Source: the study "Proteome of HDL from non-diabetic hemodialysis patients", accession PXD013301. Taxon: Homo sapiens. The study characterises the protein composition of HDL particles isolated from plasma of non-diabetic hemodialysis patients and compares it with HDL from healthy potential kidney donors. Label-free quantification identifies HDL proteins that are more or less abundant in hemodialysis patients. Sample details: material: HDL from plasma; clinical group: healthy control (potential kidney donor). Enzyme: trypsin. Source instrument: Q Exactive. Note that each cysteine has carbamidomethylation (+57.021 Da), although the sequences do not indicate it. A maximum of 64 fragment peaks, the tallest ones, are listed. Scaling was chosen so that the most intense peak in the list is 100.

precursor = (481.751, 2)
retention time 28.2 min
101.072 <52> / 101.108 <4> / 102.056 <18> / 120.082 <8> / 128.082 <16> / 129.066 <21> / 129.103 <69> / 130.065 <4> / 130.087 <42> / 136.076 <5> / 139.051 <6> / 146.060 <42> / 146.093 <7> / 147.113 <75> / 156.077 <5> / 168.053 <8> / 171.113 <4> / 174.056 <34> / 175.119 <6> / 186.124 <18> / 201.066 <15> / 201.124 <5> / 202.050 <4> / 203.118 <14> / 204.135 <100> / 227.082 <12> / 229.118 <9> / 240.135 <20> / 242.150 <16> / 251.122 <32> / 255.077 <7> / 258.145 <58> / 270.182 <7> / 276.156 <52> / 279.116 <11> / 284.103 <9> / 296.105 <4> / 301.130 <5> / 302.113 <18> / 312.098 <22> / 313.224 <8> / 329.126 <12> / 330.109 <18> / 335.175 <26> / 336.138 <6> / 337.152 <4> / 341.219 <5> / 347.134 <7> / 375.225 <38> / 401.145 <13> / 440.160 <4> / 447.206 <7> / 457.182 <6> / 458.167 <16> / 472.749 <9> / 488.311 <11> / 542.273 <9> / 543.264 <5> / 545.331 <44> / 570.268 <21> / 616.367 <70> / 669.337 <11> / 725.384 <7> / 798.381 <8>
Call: QW[Dioxidation]AGLVEK, probable
PTMs: dioxidation on W2
Calculated monoisotopic mass: 961.4869 Da
Intensity explained: 59%
Source protein: Apolipoprotein E (APOE, P02649)
Residues: 293-300
Observed mass: 961.487 Da
Residues whose order the peaks leave open: Q1-W2
Assigned peaks: 147.113 -> y1 | 616.367 -> y6 | 129.103 -> y1-H2O | 258.145 -> y2-H2O | 276.156 -> y2 | 101.072 -> a1 | 545.331 -> y5 | 130.087 -> y1-NH3 | 375.225 -> y3 | 129.066 -> internal-AG | 570.268 -> b5-H2O | 330.109 -> b2-NH3 | 102.056 -> imm(E) | 242.150 -> internal-AGL | 458.167 -> b4-NH3 | 401.145 -> b3-NH3 | 329.126 -> b2-H2O | 669.337 -> b6-H2O | 488.311 -> y4 | 472.749 -> p-H2O++ | 229.118 -> internal-VE | 798.381 -> b7-H2O | 270.182 -> internal-GLV | 347.134 -> b2 | 457.182 -> b4-H2O | 341.219 -> internal-AGLV | 201.124 -> internal-VE-CO | 171.113 -> internal-GL | 101.108 -> imm(K)